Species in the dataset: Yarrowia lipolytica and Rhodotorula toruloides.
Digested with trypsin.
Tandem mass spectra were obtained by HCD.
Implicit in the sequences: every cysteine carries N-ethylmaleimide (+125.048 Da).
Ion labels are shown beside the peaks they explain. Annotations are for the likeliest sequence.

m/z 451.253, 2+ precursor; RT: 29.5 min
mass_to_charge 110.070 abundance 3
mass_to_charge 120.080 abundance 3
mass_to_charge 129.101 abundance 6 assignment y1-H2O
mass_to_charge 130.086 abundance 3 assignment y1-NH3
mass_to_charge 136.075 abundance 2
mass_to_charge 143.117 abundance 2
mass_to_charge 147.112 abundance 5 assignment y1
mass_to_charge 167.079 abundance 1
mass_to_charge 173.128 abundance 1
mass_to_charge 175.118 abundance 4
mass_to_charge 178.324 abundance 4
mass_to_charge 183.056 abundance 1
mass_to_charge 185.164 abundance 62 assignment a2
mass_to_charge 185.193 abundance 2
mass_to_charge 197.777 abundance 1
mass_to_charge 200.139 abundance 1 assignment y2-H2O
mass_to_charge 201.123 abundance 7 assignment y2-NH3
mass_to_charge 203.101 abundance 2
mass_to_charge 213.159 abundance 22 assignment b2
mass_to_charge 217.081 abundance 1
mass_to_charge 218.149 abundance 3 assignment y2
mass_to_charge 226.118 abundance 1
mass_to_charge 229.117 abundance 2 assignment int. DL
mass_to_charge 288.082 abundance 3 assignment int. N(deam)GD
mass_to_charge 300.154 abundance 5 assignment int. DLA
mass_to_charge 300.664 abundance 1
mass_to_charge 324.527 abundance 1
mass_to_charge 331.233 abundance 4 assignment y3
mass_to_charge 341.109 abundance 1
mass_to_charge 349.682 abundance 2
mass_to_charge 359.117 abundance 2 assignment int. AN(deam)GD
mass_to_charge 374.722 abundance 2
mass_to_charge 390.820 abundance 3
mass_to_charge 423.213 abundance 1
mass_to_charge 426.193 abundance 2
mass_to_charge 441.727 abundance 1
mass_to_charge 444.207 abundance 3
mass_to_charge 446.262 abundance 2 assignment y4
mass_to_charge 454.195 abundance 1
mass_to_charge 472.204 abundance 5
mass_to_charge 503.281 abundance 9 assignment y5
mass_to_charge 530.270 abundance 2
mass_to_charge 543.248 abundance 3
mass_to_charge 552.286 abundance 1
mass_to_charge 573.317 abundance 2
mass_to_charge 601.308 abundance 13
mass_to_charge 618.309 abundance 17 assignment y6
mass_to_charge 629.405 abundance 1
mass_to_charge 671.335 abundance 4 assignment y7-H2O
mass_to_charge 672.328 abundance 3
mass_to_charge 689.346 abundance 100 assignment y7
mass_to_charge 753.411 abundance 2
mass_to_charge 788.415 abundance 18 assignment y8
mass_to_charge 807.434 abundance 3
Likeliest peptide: IVAN(deam)GDLAK (confident)
Modified residues: deamidation on N4
Formula: C39H68N10O14
Calculated monoisotopic mass: 900.4916 Da
Explained intensity: 77%
Backbone bonds with an ion: 8 of 8
Order not fixed by the main ion series: none